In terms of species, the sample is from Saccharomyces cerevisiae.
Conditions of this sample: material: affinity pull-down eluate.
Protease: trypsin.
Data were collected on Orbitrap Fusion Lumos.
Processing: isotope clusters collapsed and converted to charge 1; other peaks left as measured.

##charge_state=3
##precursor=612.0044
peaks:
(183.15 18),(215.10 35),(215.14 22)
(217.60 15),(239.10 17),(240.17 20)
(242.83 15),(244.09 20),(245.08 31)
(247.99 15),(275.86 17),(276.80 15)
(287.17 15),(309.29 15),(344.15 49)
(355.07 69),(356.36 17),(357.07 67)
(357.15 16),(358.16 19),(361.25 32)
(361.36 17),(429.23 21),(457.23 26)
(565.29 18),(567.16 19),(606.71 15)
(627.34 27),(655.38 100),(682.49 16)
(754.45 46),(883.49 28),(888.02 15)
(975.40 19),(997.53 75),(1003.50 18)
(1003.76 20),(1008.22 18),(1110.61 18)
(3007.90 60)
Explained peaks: 361.25 y(3), 655.38 y(5), 754.45 y(6), 883.49 y(7), 997.53 y(8), 1110.61 y(9), 215.10 b(2), 344.15 b(3), 457.23 b(4), 627.34 b(6), 429.23 a(4), 358.16 DEI internal
Proposed peptide: VDEILGPLNEVFFTIK
Confidence in the match: confident
Also possible: none
Elemental formula: C87H136N18O25
Precursor mass error: -0.6 ppm
Matched intensity: 43%
Bonds covered: 10 of 15
From protein: H/ACA ribonucleoprotein complex subunit GAR1 (GAR1, P28007)
Protein positions: 78-93
Protein's organism: Saccharomyces cerevisiae
Order not fixed by the main ion series: V1-D2, L5-G6, T14-K16